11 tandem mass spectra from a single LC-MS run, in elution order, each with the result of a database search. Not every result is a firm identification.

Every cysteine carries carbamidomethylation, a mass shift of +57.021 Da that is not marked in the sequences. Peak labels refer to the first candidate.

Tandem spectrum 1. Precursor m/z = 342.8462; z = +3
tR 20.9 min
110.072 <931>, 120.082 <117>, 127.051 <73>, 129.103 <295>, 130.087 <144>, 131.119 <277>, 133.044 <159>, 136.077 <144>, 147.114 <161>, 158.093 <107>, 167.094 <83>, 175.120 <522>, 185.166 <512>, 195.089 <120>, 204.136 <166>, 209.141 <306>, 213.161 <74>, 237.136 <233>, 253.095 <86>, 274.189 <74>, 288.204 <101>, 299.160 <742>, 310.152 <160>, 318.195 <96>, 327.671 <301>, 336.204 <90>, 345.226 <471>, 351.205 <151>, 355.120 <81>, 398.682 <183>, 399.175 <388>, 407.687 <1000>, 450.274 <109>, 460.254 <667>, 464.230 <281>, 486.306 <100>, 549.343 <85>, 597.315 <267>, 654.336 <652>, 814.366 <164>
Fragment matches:
407.687 → y7++
110.072 → immonium H
299.160 → y5++
460.254 → y4+
654.336 → y6+
175.120 → y1+
185.166 → a2+
345.226 → y3+
399.175 → y7-NH3++
327.671 → y6++
464.230 → y8++
597.315 → y5+
398.682 → y7-H2O++
814.366 → y7+
133.044 → immonium C(cam)
195.089 → GH internal
158.093 → y1-NH3+
253.095 → HD internal
167.094 → GH-CO internal
355.120 → CGH internal
213.161 → b2+
274.189 → y2+
Likeliest peptide: VLCGHDAVR [99%]

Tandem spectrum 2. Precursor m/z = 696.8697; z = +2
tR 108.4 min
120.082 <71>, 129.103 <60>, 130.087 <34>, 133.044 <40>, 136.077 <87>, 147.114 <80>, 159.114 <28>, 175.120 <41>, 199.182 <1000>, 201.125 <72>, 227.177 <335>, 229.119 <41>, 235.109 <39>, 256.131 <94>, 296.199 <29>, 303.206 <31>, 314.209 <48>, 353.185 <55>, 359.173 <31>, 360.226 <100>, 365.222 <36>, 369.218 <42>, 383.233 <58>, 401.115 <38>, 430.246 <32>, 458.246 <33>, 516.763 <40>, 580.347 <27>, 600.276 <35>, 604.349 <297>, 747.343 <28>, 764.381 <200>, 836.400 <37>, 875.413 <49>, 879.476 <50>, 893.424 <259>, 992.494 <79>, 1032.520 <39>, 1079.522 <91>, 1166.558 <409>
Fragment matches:
199.182 → a2+
1166.558 → y11+
227.177 → b2+
604.349 → y6+
893.424 → y8+
764.381 → y7+
360.226 → y4+
1079.522 → y10+
147.114 → y1+
992.494 → y9+
201.125 → IS internal
120.082 → immonium F
129.103 → y1-H2O+
383.233 → b4-H2O+
875.413 → y8-H2O+
314.209 → b3+
229.119 → VE internal
133.044 → immonium C(cam)
130.087 → y1-NH3+
303.206 → y3+
359.173 → PFGG internal
296.199 → b3-H2O+
Likeliest peptide: LISSVECPFGGVK [99%]

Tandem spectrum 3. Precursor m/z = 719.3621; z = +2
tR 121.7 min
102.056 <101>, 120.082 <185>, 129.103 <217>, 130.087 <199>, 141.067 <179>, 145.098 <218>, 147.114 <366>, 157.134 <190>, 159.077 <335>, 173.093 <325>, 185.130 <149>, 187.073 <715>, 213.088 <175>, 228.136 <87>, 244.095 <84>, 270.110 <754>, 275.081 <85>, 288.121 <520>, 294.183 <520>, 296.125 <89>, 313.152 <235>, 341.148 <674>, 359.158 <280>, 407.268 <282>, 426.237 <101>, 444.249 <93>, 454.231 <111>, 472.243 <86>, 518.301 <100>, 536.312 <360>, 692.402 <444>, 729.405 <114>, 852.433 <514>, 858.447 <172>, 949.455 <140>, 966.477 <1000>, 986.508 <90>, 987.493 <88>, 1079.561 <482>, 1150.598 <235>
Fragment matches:
966.477 → y8+
270.110 → b3-H2O+
187.073 → b2+
341.148 → b4-H2O+
294.183 → y2+
288.121 → b3+
852.433 → y7+
1079.561 → y9+
692.402 → y6+
147.114 → y1+
536.312 → y4+
159.077 → a2+
173.093 → TA internal
407.268 → y3+
359.158 → b4+
1150.598 → y10+
145.098 → TA-CO internal
129.103 → y1-H2O+
130.087 → y1-NH3+
157.134 → AL-CO internal
120.082 → immonium F
185.130 → AL internal
949.455 → y8-NH3+
454.231 → b5-H2O+
102.056 → immonium E
518.301 → y4-H2O+
444.249 → a5+
228.136 → LN internal
472.243 → b5+
275.081 → NC internal
Likeliest peptide: GQ(+0.98)TALNCGVELFK [99%]

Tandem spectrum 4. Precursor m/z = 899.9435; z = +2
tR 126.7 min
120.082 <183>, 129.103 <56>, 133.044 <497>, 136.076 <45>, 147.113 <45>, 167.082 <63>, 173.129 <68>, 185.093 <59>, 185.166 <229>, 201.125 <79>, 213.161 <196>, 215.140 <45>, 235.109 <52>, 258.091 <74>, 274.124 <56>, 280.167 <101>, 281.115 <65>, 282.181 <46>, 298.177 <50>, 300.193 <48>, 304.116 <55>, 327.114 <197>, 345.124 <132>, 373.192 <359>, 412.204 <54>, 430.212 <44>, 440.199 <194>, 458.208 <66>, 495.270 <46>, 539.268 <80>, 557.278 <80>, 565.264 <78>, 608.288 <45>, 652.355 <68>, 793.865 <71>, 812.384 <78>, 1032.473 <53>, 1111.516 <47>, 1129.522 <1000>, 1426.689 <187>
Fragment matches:
1129.522 → y11+
133.044 → immonium C(cam)
373.192 → b3+
185.166 → a2+
327.114 → CPS-H2O internal
213.161 → b2+
1426.689 → y14+
120.082 → immonium F
345.124 → CPS internal
280.167 → PSI-H2O internal
557.278 → b5+
539.268 → b5-H2O+
201.125 → SI internal
812.384 → y8+
565.264 → y11++
258.091 → CP internal
793.865 → y15++
173.129 → SI-CO internal
652.355 → b6-H2O+
458.208 → ICPS internal
167.082 → PS-H2O internal
185.093 → PS internal
274.124 → IC internal
129.103 → y1-H2O+
1032.473 → y10+
235.109 → FS internal
298.177 → PSI internal
1111.516 → y11-H2O+
147.113 → y1+
136.076 → immonium Y
608.288 → y6+
Likeliest peptide: VICPSIPGYGFSEASSK [99%]

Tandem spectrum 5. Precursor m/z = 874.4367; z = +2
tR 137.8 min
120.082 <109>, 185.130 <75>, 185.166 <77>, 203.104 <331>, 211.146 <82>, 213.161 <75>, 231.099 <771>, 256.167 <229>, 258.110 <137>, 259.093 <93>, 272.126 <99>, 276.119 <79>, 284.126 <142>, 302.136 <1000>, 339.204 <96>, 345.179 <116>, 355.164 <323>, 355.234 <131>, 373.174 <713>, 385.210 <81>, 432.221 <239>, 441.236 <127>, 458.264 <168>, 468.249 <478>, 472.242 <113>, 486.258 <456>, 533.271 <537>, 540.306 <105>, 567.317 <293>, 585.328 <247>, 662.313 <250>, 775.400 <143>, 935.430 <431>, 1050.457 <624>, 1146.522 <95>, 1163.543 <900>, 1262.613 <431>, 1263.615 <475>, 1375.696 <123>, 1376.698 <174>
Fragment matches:
302.136 → b3+
1163.543 → y9+
231.099 → b2+
373.174 → b4+
1050.457 → y8+
533.271 → y4+
468.249 → b5-H2O+
1263.615 → y10+ isotope
486.258 → b5+
1262.613 → y10+
935.430 → y7+
203.104 → a2+
355.164 → b4-H2O+
567.317 → b6-H2O+
662.313 → y5+
585.328 → b6+
432.221 → y3+
256.167 → AAL internal
1376.698 → y11+ isotope
458.264 → a5+
775.400 → y6+
284.126 → b3-H2O+
258.110 → y2-H2O+
355.234 → AALV internal
1375.696 → y11+
345.179 → a4+
272.126 → Q(+0.98)AA internal
1146.522 → y9-NH3+
259.093 → y2-NH3+
385.210 → Q(+0.98)AAL internal
276.119 → y2+
185.166 → LV-CO internal
185.130 → AL internal
213.161 → LV internal
Likeliest peptide: TQ(+0.98)AALVLDCLETRQE [99%]

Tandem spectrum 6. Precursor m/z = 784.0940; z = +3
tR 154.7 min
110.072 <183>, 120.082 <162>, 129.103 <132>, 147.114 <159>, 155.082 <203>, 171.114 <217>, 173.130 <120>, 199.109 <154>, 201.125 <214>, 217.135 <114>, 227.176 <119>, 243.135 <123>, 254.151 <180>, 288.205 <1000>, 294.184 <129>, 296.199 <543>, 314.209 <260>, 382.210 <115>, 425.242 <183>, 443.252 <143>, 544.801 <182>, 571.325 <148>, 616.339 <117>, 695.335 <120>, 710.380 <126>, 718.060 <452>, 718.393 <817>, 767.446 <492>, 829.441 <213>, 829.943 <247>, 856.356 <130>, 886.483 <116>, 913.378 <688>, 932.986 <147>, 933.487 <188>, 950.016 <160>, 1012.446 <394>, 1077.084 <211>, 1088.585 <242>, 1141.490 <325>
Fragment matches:
288.205 → y2+
718.393 → y23+++ isotope
767.446 → y7+
718.060 → y23+++
829.943 → y17++ isotope
1088.585 → y10+
171.114 → a2+
829.441 → y17++
110.072 → immonium H
544.801 → y10++
254.151 → PGV internal
950.016 → y20++
199.109 → b2+
571.325 → y5+
294.184 → PVP internal
382.210 → PGVGA internal
Likeliest peptide: PTPGVGALGAALDAAPSHPVPADLR [90%]

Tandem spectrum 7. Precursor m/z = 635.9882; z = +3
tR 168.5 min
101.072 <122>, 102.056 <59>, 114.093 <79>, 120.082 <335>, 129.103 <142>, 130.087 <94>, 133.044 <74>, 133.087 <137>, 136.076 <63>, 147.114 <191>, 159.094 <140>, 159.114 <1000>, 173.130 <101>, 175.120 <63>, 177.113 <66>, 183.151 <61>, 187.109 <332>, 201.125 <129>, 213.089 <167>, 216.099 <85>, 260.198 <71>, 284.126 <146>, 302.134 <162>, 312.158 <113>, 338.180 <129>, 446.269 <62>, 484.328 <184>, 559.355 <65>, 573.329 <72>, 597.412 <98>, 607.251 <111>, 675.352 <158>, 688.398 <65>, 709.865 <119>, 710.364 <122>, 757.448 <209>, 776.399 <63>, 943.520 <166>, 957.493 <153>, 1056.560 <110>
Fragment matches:
159.114 → a2+
120.082 → immonium F
187.109 → b2+
147.114 → y1+
302.134 → b3+
957.493 → y8+
284.126 → b3-H2O+
129.103 → y1-H2O+
710.364 → y12++ isotope
101.072 → immonium Q
709.865 → y12++
1056.560 → y9+
130.087 → y1-NH3+
216.099 → SQ internal
133.044 → immonium C(cam)
260.198 → y2+
559.355 → y5+
446.269 → y4+
Likeliest peptide: SVDSVFSQVCTHLDALK [99%]

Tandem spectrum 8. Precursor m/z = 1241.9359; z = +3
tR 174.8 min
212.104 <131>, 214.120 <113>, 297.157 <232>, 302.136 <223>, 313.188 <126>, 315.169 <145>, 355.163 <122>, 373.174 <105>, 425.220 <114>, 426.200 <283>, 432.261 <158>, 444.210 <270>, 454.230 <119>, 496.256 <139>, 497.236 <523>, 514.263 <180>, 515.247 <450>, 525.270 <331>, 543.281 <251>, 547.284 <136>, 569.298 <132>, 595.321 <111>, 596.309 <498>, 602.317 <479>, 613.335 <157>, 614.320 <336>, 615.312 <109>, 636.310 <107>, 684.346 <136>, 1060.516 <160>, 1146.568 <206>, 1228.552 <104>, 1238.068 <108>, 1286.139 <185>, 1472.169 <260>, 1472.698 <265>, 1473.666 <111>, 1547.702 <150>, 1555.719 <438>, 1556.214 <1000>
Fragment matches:
1556.214 → y26++
497.236 → b6-NH3+
596.309 → b7-NH3+
426.200 → b5-NH3+
1472.169 → y24++
297.157 → b4-H2O+
514.263 → b6+
432.261 → y4+
613.335 → b7+
1547.702 → y26-NH3++
315.169 → b4+
496.256 → b6-H2O+
684.346 → y6+
547.284 → y5+
212.104 → PN internal
355.163 → QPE internal
454.230 → QPEV internal
425.220 → b5-H2O+
214.120 → b3+
595.321 → b7-H2O+
636.310 → PAPNQQ internal
373.174 → DAVS internal
1228.552 → y10+
Likeliest peptide: AAATQAVPAPNQQPEVFCNQIFINN(+0.98)EWHDAVSR [20%]; else AAATQAVPAPNQQPEVFCNQIFIN(+0.98)NEWHDAVSR [20%]; else AAATQAVPAPNQ(+0.98)QPEVFCNQIFINNEWHDAVSR [15%]; else AAATQAVPAPN(+0.98)QQPEVFCNQIFINNEWHDAVSR [15%]

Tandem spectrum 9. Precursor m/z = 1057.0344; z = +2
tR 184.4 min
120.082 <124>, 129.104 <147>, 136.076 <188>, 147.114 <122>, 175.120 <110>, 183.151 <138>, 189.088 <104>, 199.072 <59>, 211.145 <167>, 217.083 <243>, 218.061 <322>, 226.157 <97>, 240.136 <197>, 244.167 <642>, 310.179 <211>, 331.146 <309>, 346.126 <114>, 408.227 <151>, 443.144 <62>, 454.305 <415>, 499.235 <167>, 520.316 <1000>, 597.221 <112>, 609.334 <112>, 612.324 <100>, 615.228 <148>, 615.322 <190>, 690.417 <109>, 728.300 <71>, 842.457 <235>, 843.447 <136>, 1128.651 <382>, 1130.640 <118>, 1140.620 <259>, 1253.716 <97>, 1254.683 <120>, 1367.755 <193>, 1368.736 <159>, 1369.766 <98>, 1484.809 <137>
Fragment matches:
244.167 → y2+
454.305 → y4+
1140.620 → y10+
217.083 → b2+
842.457 → y7+
1367.755 → y12+
615.228 → b6-H2O+
129.104 → y1-H2O+
147.114 → y1+
346.126 → b3+
189.088 → a2+
1253.716 → y11+
226.157 → y2-H2O+
728.300 → b7-H2O+
443.144 → b4-H2O+
199.072 → b2-H2O+
Likeliest peptide: SEEDATLNLNAIN(+0.98)LCPLPK [95%]

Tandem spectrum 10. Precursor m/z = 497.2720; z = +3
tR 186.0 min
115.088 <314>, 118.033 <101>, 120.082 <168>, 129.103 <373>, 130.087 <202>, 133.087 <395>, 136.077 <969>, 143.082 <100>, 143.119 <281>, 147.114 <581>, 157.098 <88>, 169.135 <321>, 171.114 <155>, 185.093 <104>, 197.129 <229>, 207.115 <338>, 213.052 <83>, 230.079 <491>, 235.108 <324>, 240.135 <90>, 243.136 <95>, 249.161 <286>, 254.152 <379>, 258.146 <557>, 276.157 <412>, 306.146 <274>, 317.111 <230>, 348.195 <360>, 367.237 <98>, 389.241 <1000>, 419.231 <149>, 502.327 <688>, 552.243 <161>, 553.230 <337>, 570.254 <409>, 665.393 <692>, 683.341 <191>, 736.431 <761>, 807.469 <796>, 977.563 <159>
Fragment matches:
389.241 → y3+
136.077 → immonium Y
807.469 → y7+
736.431 → y6+
665.393 → y5+
502.327 → y4+
147.114 → y1+
258.146 → y2-H2O+
230.079 → b2+
276.157 → y2+
570.254 → b6+
254.152 → PVG internal
129.103 → y1-H2O+
348.195 → AYI internal
207.115 → AY-CO internal
553.230 → b6-NH3+
235.108 → AY internal
169.135 → PV-CO internal
115.088 → AA-CO internal
143.119 → GL-CO internal
306.146 → AAY internal
317.111 → b3+
197.129 → PV internal
130.087 → y1-NH3+
683.341 → b7+
552.243 → b6-H2O+
977.563 → y9+
171.114 → GL internal
419.231 → LAAY internal
185.093 → SP internal
143.082 → AA internal
367.237 → PVGL internal
243.136 → LE internal
157.098 → VG internal
213.052 → b2-NH3+
Likeliest peptide: NDSPVGLAAYILEK [99%]

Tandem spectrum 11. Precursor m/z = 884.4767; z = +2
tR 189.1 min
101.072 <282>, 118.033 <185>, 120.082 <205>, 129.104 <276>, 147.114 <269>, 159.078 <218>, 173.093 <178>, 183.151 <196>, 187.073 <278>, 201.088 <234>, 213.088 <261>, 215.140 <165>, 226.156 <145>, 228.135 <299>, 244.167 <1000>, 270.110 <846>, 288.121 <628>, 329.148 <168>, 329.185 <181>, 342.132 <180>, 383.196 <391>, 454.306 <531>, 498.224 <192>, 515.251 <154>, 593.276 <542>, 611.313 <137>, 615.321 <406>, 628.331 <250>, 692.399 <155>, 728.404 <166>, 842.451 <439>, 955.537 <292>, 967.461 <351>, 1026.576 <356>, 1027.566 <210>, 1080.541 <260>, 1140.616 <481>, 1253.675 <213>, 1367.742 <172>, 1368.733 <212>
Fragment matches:
244.167 → y2+
270.110 → b3-H2O+
288.121 → b3+
454.306 → y4+
1140.616 → y10+
842.451 → y7+
383.196 → b4-H2O+
1026.576 → y9+
228.135 → LN internal
955.537 → y8+
187.073 → b2+
129.104 → y1-H2O+
147.114 → y1+
628.331 → b6+
159.078 → a2+
498.224 → b5-NH3+
329.185 → TLN internal
173.093 → AT internal
1367.742 → y12+
215.140 → TL internal
515.251 → b5+
226.156 → y2-H2O+
611.313 → b6-NH3+
Likeliest peptide: DATLNLNAIN(+0.98)LCPLPK [99%]

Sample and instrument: Organism of origin: Homo sapiens. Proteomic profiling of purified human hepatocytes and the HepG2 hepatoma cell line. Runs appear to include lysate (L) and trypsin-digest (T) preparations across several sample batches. Sample conditions: method: Q Exactive, LC-MS/MS. Acquired with HCD fragmentation.